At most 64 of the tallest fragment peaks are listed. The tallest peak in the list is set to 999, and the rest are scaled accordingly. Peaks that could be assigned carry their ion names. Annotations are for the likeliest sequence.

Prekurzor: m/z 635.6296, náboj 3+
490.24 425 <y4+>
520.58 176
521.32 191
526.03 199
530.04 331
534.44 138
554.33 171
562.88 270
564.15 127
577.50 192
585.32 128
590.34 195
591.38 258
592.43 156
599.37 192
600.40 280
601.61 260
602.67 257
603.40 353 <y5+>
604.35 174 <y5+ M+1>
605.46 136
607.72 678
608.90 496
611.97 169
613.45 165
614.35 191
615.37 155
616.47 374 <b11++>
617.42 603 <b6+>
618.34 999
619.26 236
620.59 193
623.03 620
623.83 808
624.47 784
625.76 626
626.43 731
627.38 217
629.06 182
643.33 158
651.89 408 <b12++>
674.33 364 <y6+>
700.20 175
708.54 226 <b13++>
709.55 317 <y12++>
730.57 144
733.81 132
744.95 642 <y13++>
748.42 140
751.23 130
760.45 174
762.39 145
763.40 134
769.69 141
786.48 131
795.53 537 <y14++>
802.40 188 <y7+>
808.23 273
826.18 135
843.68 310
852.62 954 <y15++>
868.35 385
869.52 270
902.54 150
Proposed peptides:
1. SNNTAESHVYQAIDEAR (99%)
Formula: C78H121N25O31; Calculated mass: 1903.8660 Da; Mass error: +0.5 ppm; Backbone bonds with an ion: 9 of 16; Order not fixed by the main ion series: S1-N2, S7-Y10, D14-R17

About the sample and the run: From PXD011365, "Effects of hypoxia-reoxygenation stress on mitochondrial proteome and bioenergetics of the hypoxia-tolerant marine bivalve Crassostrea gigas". Derived from Magallana gigas. Conditions of this sample: material: gill mitochondria; extract: phosphoprotein-enriched mitochondrial proteins. Cleaved with trypsin. MS/MS fragmentation: CID. Fragment m/z values are accurate only to about 0.5.